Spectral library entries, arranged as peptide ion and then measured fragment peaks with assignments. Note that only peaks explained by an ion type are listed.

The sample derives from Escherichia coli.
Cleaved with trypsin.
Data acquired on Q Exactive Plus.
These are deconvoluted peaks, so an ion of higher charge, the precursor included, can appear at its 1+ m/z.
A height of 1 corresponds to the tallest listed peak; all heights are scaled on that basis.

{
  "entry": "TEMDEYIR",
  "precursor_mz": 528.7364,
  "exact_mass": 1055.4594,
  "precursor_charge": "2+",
  "ions": [[102.056, 0.061, "imm(E)"], [104.054, 0.057, "imm(M)"], [175.119, 0.159, "y1"], [203.103, 0.592, "a2"], [231.097, 0.356, "b2"], [451.271, 0.042, "y3"], [695.334, 0.245, "y5"], [826.376, 1.000, "y6"], [955.429, 0.048, "y7"]]
}
Probability: 0.99

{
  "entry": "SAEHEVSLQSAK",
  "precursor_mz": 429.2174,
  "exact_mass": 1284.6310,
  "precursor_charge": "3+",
  "ions": [[101.072, 0.123, "imm(Q)"], [102.055, 0.071, "imm(E)"], [110.072, 0.229, "imm(H)"], [129.103, 0.351, "y1-H2O"], [130.087, 0.125, "y1-NH3"], [131.082, 1.000, "a2"], [147.113, 0.321, "y1"], [159.077, 0.308, "b2"], [201.124, 0.061, "y2-NH3"], [218.150, 0.138, "y2"], [239.115, 0.030, "int(EH-CO)"], [242.149, 0.044, "int(LQ)"], [249.099, 0.243, "int(EH-H2O)"], [267.109, 0.356, "int(EH)"], [277.615, 0.053, "b5 2+"], [287.136, 0.031, "int(QSA)"], [305.182, 0.501, "y3"], [338.147, 0.055, "int(AEH)"], [378.141, 0.137, "int(EHE-H2O)"], [396.150, 0.135, "int(EHE)"], [415.231, 0.249, "y4-H2O"], [416.214, 0.542, "y4-NH3"], [425.178, 0.137, "b4"], [433.241, 0.546, "y4"], [526.227, 0.072, "a5"], [546.329, 0.309, "y5"], [554.222, 0.461, "b5"], [590.802, 0.040, "y11-H2O 2+"], [591.295, 0.055, "y11-NH3 2+"], [615.346, 0.030, "y6-H2O"], [616.334, 0.067, "y6-NH3"], [625.295, 0.571, "a6"], [633.356, 0.800, "y6"], [635.278, 0.046, "b6-H2O"], [653.289, 0.264, "b6"], [722.311, 0.412, "b7-H2O"], [732.426, 0.321, "y7"], [740.320, 0.369, "b7"], [835.394, 0.054, "b8-H2O"], [843.452, 0.042, "y8-H2O"], [861.469, 0.356, "y8"], [980.523, 0.029, "y9-H2O"], [998.529, 0.541, "y9"], [1109.564, 0.470, "y10-H2O"], [1198.607, 0.415, "y11"]]
}
Probability: 0.99

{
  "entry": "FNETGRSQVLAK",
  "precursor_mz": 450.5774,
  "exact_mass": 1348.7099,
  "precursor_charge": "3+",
  "ions": [[120.081, 1.000, "imm(F)"], [129.103, 0.403, "y1-H2O"], [130.087, 0.057, "y1-NH3"], [147.113, 0.189, "y1"], [218.150, 0.103, "y2"], [245.094, 0.054, "b2-NH3"], [262.119, 0.061, "b2"], [429.762, 0.086, "y8 2+"], [593.318, 0.080, "y11-NH3 2+"], [601.830, 0.520, "y11 2+"], [959.564, 0.134, "y9"], [1088.608, 0.388, "y10"]]
}
Probability: 0.99

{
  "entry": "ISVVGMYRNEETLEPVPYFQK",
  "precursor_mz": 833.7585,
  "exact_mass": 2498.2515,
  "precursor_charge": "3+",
  "ions": [[102.055, 0.015, "imm(E)"], [120.081, 0.023, "imm(F)"], [129.102, 0.052, "y1-H2O"], [130.086, 0.017, "y1-NH3"], [136.076, 0.026, "imm(Y)"], [147.113, 0.025, "y1"], [159.113, 0.015, "int(SV-CO)"], [169.133, 0.103, "int(PV-CO)"], [171.150, 0.040, "int(VV-CO)"], [173.129, 0.081, "a2"], [183.113, 0.044, "b2-H2O"], [187.107, 0.035, "int(SV)"], [187.144, 0.031, "int(TL-CO)"], [197.129, 0.081, "int(PV)"], [199.144, 0.021, "int(VV)"], [201.123, 0.143, "b2"], [215.139, 0.042, "int(TL)"], [233.129, 0.022, "int(PY-CO)"], [243.134, 0.030, "int(LE)"], [257.160, 0.017, "y2-H2O"], [258.145, 0.019, "y2-NH3"], [261.123, 0.046, "int(PY)"], [275.172, 0.038, "y2"], [276.134, 0.015, "int(FQ)"], [282.181, 0.355, "b3-H2O"], [286.176, 0.028, "int(SVV)"], [300.191, 0.134, "b3"], [344.182, 0.024, "int(ETL)"], [371.265, 0.063, "a4"], [399.260, 0.056, "b4"], [408.192, 0.043, "int(PYF)"], [422.239, 0.077, "y3"], [536.251, 0.077, "int(PYFQ)"], [575.291, 0.016, "b10 2+"], [585.300, 0.025, "y4"], [604.308, 0.024, "int(PVPYF)"], [665.335, 0.020, "y5-NH3"], [682.355, 1.000, "y5"], [781.430, 0.034, "y6"], [878.476, 0.895, "y7"], [989.509, 0.088, "y8-H2O"], [1007.519, 0.151, "y8"], [1042.499, 0.032, "y17-NH3 2+"], [1091.535, 0.016, "y18-H2O 2+"], [1120.605, 0.041, "y9"], [1221.654, 0.030, "y10"], [1278.618, 0.107, "b11"], [1361.652, 0.149, "b12-H2O"], [1362.630, 0.028, "b12-NH3"], [1379.660, 0.248, "b12"], [1492.746, 0.037, "b13"], [1593.769, 0.016, "y13"], [1621.793, 0.015, "b14"], [1912.943, 0.109, "y15"], [2043.983, 0.076, "y16"], [2101.002, 0.735, "y17"], [2183.034, 0.036, "y18-NH3"], [2200.070, 0.467, "y18"], [2299.138, 0.211, "y19"], [2386.169, 0.252, "y20"]]
}
Probability: 0.99